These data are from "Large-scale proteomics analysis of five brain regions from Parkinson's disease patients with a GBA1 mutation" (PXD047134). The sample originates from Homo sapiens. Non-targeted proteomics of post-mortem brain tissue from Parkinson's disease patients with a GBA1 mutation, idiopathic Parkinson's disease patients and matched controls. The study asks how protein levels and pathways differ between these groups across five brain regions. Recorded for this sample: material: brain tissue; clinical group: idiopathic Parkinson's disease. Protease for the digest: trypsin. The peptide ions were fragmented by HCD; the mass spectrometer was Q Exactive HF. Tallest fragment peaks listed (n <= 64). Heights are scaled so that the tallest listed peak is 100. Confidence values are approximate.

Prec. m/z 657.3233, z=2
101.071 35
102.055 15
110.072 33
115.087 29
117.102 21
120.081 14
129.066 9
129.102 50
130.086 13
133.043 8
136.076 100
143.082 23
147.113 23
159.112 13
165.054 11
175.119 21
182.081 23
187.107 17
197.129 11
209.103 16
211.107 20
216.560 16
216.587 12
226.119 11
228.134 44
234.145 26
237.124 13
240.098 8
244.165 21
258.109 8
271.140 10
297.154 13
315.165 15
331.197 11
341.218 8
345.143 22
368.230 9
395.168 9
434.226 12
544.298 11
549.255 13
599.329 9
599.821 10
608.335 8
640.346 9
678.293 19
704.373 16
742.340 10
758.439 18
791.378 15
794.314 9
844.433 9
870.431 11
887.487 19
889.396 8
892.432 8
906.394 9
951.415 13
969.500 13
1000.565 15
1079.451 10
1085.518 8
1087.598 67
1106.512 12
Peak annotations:
y1 +Y 182.081
y2 +Y 345.143
y6 742.340
y7 +K 870.431
b2 +VS 187.107
b9 969.500
a2 159.112
immonium Q 101.071
immonium E 102.055
immonium Y 136.076
Likeliest peptide: VSEQKPQATYY
Reliability: 0.75
Not ruled out: other (prob. 0.25)
Measured neutral mass: 1312.632 Da